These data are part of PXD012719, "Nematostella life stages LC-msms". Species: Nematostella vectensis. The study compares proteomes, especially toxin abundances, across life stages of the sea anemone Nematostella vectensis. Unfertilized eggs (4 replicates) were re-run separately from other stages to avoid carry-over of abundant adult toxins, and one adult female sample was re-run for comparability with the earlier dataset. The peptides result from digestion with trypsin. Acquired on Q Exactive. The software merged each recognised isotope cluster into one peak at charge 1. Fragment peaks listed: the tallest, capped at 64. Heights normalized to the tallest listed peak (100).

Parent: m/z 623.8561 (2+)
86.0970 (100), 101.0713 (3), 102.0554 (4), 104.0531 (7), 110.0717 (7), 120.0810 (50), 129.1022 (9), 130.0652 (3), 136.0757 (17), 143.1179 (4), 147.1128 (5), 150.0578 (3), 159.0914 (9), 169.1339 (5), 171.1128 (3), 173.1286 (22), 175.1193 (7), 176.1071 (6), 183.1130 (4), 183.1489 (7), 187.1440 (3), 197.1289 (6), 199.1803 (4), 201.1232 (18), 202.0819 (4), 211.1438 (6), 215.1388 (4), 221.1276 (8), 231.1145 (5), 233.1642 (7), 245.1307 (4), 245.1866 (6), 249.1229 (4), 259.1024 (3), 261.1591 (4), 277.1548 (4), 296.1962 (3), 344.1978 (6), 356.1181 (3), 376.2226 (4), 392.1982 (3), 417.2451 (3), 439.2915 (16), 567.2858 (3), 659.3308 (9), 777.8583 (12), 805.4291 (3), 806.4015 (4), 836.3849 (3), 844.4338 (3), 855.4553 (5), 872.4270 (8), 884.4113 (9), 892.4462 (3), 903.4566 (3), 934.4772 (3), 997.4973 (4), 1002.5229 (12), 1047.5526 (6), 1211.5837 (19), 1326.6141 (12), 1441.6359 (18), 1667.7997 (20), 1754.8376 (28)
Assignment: TSENKVPVFIL (0.25)
Observed mass: 1245.698 Da
Annotation:
245.1866 y_2
659.3308 b_6
855.4553 b_8
1002.5229 b_9
296.1962 int VPV
344.1978 int PVF
86.0970 immonium L/I
102.0554 immonium E
120.0810 immonium F